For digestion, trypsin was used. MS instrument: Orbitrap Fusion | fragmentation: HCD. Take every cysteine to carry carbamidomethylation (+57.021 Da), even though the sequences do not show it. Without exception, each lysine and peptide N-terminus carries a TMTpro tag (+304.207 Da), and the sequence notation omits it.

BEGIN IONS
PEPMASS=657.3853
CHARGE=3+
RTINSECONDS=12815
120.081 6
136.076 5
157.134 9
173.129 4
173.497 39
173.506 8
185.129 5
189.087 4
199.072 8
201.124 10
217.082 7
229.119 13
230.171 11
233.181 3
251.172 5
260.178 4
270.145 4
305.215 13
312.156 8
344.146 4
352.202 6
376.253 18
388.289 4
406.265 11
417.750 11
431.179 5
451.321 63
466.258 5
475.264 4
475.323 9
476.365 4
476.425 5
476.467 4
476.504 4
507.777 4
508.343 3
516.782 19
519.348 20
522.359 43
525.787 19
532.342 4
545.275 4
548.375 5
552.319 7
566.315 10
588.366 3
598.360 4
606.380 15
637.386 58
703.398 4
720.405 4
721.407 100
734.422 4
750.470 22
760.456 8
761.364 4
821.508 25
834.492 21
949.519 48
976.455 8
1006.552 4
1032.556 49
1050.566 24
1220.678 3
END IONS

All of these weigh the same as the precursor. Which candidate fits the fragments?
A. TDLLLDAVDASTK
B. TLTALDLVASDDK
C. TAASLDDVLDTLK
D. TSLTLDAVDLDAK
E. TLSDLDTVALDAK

E. Compare the matched b and y ions: 2 for A, 3 for B, 2 for C, 7 for D and 13 for E.

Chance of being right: 90%
Interpreted peaks: 157.13 [internal-AL-CO], 173.13 [internal-LS-CO], 185.13 [internal-AL], 189.09 [internal-DT-CO], 199.07 [internal-DT-H2O], 201.12 [internal-LS], 217.08 [internal-DT], 229.12 [internal-DL], 305.22 [tag ion], 344.15 [internal-DLD], 406.27 [b1], 431.18 [internal-SDLD], 451.32 [y1], 519.35 [b2], 522.36 [y2], 588.37 [b3-H2O], 606.38 [b3], 637.39 [y3], 703.40 [b4-H2O], 721.41 [b4], 750.47 [y4], 821.51 [y5], 834.49 [b5], 949.52 [b6], 1032.56 [b7-H2O], 1050.57 [b7], 1220.68 [b9]